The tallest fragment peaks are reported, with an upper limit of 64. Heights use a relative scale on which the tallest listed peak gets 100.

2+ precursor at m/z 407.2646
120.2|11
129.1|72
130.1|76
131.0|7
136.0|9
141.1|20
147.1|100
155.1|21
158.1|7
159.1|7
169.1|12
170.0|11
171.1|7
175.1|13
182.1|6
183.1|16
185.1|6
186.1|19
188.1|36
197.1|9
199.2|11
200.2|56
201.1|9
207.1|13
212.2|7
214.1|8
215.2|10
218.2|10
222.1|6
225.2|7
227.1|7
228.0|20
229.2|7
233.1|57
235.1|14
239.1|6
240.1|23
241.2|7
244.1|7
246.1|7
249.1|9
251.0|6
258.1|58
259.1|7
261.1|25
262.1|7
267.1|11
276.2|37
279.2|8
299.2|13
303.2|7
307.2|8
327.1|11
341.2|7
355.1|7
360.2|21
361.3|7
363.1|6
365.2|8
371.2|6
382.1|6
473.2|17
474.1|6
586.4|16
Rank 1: NIILGGVK
Est. probability: 65%
Close rivals: (+42.01)-KGIIGGVK, 20%; K(+42.01)GIIGGVK, 5%; none of these, 10%
Fragment ions, assuming the first: 147.1 (y1); 246.1 (y2); 303.2 (y3); 360.2 (y4); 473.2 (y5); 586.4 (y6); 228.0 (b2); 341.2 (b3); 129.1 (y1-H2O); 130.1 (y1-NH3); 200.2 (a2); 474.1 (y5 isotope)

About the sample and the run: Species sampled: Mus musculus. Recorded for this sample: material: spinal cord lysate; extract: SDS-PAGE gel slice, in-gel trypsin digest. MS instrument: Orbitrap Fusion Lumos. The fragment scans are low resolution (about ±0.5 m/z).